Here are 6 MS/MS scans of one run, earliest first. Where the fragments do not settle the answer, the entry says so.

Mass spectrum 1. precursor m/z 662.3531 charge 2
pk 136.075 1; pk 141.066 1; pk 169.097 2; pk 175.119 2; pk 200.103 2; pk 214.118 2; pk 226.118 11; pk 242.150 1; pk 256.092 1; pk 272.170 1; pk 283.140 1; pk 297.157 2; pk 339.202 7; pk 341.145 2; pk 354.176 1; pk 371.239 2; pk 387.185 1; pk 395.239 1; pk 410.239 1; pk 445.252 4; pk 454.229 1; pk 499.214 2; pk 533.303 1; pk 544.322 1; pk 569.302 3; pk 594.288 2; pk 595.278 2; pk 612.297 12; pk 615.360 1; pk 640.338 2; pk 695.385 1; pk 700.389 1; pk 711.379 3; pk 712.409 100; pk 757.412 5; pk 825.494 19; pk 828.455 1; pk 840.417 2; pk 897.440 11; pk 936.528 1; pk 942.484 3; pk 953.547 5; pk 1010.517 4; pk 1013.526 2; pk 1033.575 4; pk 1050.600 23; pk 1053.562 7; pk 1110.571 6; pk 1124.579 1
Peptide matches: {"GTDPQLPAVAAQR": "99%"}
Precursor error: -2.0 ppm
Protein match: Phenylalanine--tRNA ligase beta subunit (pheT, A0A2X0TYP5)
Order taken from the database: G1-D3, A10-Q12
Identified fragments: y1 at 175.119 | y4 at 445.252 | y5 at 544.322 | y6 at 615.360 | y7 at 712.409 | y8 at 825.494 | y9 at 953.547 | y10 at 1050.600 | b5 at 499.214 | b6 at 612.297 | y7-NH3 at 695.385 | y9-NH3 at 936.528 | y10-NH3 at 1033.575 | b2-H2O at 141.066 | b3-H2O at 256.092 | b6-H2O at 594.288 | b6-NH3 at 595.278 | internal-PA at 169.097 | internal-AQ at 200.103 | internal-PQ at 226.118 | internal-QL at 242.150 | internal-PQL at 339.202 | internal-DPQ at 341.145 | internal-QLPA at 410.239 | internal-DPQL at 454.229

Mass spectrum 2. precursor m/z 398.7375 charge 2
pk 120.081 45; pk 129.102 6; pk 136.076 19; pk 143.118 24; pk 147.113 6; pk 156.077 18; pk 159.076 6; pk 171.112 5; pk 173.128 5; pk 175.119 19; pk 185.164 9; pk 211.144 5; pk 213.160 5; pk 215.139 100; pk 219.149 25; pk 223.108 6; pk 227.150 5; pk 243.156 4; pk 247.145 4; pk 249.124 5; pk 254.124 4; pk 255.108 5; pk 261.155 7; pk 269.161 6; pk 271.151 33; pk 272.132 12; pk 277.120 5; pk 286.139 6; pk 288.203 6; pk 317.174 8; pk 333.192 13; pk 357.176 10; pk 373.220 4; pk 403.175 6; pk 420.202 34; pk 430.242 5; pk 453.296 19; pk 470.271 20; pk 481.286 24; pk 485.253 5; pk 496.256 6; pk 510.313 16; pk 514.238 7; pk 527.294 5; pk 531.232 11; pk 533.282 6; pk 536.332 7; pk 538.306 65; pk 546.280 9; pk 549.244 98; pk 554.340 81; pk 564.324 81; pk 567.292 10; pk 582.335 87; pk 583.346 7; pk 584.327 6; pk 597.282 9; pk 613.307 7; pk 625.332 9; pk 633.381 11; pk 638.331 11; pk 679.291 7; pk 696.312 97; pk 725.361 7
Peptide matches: no confident match

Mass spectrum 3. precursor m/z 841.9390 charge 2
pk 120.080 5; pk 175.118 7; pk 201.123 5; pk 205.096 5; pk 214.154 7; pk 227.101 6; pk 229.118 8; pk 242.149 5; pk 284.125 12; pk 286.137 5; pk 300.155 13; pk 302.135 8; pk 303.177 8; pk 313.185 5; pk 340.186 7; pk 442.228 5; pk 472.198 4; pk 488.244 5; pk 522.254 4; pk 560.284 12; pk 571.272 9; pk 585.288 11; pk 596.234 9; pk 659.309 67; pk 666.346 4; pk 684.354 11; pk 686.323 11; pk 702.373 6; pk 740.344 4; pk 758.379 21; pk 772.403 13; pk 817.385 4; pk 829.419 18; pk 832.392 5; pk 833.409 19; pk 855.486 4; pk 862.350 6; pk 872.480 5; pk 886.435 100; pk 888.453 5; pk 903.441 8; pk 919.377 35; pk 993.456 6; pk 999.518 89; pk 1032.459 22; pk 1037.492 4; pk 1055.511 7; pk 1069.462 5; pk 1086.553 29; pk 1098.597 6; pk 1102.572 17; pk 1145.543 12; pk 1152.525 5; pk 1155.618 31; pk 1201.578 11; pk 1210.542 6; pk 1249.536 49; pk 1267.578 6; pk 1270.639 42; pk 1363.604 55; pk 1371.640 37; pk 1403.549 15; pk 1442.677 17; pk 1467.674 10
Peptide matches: {"VEAIDGVLGAVPQSGDR": "99%"}
Precursor error: -0.0 ppm
Order taken from the database: V1-E2, P12-D16
Identified fragments: y1 at 175.118 | y6 at 659.309 | y7 at 758.379 | y8 at 829.419 | y9 at 886.435 | y10 at 999.518 | y11 at 1098.597 | y12 at 1155.618 | y13 at 1270.639 | b2 at 229.118 | b3 at 300.155 | b6 at 585.288 | b7 at 684.354 | b7-H2O at 666.346 | a2 at 201.123 | internal-LGA at 242.149 | internal-IDG at 286.137

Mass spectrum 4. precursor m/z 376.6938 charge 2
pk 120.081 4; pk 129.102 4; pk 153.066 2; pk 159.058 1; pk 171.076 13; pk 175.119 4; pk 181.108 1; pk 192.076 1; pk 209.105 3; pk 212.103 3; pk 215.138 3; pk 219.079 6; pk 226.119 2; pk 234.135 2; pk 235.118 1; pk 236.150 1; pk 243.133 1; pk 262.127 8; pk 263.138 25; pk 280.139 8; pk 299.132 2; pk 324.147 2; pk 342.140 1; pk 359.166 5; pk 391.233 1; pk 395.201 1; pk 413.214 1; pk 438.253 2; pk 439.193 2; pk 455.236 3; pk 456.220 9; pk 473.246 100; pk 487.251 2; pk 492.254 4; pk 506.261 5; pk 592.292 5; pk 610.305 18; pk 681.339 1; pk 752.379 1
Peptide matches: {"AAHPNSR": "75%"}
Identified fragments: y1 at 175.119 | y4 at 473.246 | y5 at 610.305 | y6 at 681.339 | b3 at 280.139 | y3-NH3 at 359.166 | y4-H2O at 455.236 | y4-NH3 at 456.220 | y5-H2O at 592.292 | b3-H2O at 262.127 | precursor at 752.379 | internal-AH-CO at 181.108 | internal-AH at 209.105 | internal-PN at 212.103 | internal-HP at 235.118 | internal-PNS at 299.132

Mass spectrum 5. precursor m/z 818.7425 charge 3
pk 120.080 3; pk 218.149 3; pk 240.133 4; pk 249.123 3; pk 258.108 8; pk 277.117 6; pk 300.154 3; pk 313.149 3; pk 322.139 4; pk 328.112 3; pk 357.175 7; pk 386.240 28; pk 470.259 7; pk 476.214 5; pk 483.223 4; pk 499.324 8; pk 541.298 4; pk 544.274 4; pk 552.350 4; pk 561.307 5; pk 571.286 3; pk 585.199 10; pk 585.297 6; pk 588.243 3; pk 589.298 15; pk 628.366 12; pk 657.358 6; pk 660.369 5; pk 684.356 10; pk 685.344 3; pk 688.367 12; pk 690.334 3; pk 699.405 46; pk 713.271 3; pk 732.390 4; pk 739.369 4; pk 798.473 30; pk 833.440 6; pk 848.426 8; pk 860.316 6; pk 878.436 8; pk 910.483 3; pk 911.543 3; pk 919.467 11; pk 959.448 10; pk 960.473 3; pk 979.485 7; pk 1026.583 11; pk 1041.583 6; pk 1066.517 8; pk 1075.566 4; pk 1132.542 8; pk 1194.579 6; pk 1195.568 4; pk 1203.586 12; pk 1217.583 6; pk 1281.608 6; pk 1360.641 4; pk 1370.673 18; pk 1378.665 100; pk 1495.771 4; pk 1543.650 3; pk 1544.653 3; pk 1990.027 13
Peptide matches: {"AADVLDVM[Oxidation]QPDDAADLVAELPAAK": "99%"}
Precursor error: +2.5 ppm
Order taken from the database: A1-D3, D6-V7, M8-Q9, P10-A14, P21-A22, A23-K24
Identified fragments: y2 at 218.149 | y4 at 386.240 | y5 at 499.324 | y6 at 628.366 | y7 at 699.405 | y8 at 798.473 | y9 at 911.543 | y10 at 1026.583 | y15 at 1495.771 | b3 at 258.108 | b4 at 357.175 | b5 at 470.259 | b7 at 684.356 | b9 at 959.448 | b15 at 1543.650 | y15-H2O²⁺ at 739.369 | internal-PAA at 240.133 | internal-ADL at 300.154 | internal-PDD at 328.112 | b15 M+1 at 1544.653

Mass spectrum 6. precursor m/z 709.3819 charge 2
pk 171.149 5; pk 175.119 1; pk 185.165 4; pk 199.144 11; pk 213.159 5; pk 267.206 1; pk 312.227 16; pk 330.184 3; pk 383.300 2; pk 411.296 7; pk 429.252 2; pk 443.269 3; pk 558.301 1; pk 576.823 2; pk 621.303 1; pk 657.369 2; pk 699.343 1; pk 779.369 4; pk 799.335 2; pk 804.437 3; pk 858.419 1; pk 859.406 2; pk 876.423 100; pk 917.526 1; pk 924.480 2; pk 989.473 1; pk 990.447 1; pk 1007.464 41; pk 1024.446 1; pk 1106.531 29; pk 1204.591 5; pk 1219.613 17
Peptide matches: {"VVIVMPASMSVER": "99%"}
Precursor error: +1.7 ppm
Order taken from the database: A7-S8, M9-E12
Identified fragments: y1 at 175.119 | y5 at 621.303 | y7 at 779.369 | y8 at 876.423 | y9 at 1007.464 | y10 at 1106.531 | y11 at 1219.613 | b2 at 199.144 | b3 at 312.227 | b4 at 411.296 | y8-H2O at 858.419 | a2 at 171.149 | a4 at 383.300 | internal-VI-CO at 185.165 | internal-VI at 213.159 | internal-VIVM at 443.269

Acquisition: Taxonomy: Schaalia odontolytica. Sample conditions: material: cell wall; medium: brain heart infusion (BHI) broth; time: 24 h growth; extract: mutanolysin-released cell wall proteins. The proteins underwent trypsin digestion. Note that the instrument was Orbitrap Fusion.